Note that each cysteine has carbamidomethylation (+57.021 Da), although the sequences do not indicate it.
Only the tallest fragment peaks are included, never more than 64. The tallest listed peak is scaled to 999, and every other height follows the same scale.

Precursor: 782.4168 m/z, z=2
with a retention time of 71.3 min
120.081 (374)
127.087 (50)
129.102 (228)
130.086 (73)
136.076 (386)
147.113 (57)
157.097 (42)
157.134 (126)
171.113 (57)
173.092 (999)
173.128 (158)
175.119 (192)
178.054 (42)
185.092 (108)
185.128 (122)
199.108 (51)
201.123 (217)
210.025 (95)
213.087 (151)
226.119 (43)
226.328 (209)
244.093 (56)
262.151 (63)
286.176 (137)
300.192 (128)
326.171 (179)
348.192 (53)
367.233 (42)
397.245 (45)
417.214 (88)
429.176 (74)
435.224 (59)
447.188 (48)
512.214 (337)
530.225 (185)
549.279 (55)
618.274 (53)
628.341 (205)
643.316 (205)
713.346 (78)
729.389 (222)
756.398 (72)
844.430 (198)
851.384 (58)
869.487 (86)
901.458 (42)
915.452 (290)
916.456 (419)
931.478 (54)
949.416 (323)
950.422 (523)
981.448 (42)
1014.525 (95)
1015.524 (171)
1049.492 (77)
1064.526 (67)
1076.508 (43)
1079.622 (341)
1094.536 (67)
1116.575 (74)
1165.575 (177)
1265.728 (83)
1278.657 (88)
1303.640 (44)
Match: ALYSLGSKEDTILGP - confident
PTMs: none | Chemical formula: C70H114N16O24 | Monoisotopic mass: 1562.8192 Da | Explained intensity: 24% | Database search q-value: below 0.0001 | From protein: ADP-ribosylhydrolase ARH1 (Adprh, Q02589) | Protein positions: 348-362 | Neutral mass: 1562.819 Da | Order taken from the database: A1-L2, L5-D10, G14-P15
Identified fragments:
120.081 (374) <?>
127.087 (50) <?>
129.102 (228) <?>
130.086 (73) <?>
136.076 (386) <immonium Y>
147.113 (57) <?>
157.097 (42) <?>
157.134 (126) <a2+>
171.113 (57) <?>
173.092 (999) <y2+>
173.128 (158) <?>
175.119 (192) <?>
178.054 (42) <?>
185.092 (108) <?>
185.128 (122) <b2+>
199.108 (51) <?>
201.123 (217) <?>
210.025 (95) <?>
213.087 (151) <?>
226.119 (43) <?>
226.328 (209) <?>
244.093 (56) <?>
262.151 (63) <?>
286.176 (137) <y3+>
300.192 (128) <?>
326.171 (179) <?>
348.192 (53) <b3+>
367.233 (42) <?>
397.245 (45) <?>
417.214 (88) <b4-H2O+>
429.176 (74) <?>
435.224 (59) <b4+>
447.188 (48) <?>
512.214 (337) <?>
530.225 (185) <?>
549.279 (55) <?>
618.274 (53) <?>
628.341 (205) <?>
643.316 (205) <?>
713.346 (78) <?>
729.389 (222) <?>
756.398 (72) <?>
844.430 (198) <?>
851.384 (58) <?>
869.487 (86) <?>
901.458 (42) <?>
915.452 (290) <?>
916.456 (419) <?>
931.478 (54) <?>
949.416 (323) <?>
950.422 (523) <?>
981.448 (42) <?>
1014.525 (95) <?>
1015.524 (171) <?>
1049.492 (77) <?>
1064.526 (67) <b10+>
1076.508 (43) <?>
1079.622 (341) <?>
1094.536 (67) <?>
1116.575 (74) <?>
1165.575 (177) <b11+>
1265.728 (83) <?>
1278.657 (88) <b12+>
1303.640 (44) <?>
Probably mixed in: SIVVSPILIPENQR (2+, m/z 782.96): 175.12 y1+; 201.12 b2+; 300.19 b3+; 643.32 y5+; 756.40 y6+; 869.49 y7+; 1079.62 y9+; 1265.73 y11+

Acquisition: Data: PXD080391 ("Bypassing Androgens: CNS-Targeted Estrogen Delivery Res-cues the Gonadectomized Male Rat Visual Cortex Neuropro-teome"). The specimen is from Rattus norvegicus. Conditions of this sample: strain: Brown Norway; material: visual cortex. Peptides were generated by digestion with trypsin. MS instrument: Orbitrap Exploris 480.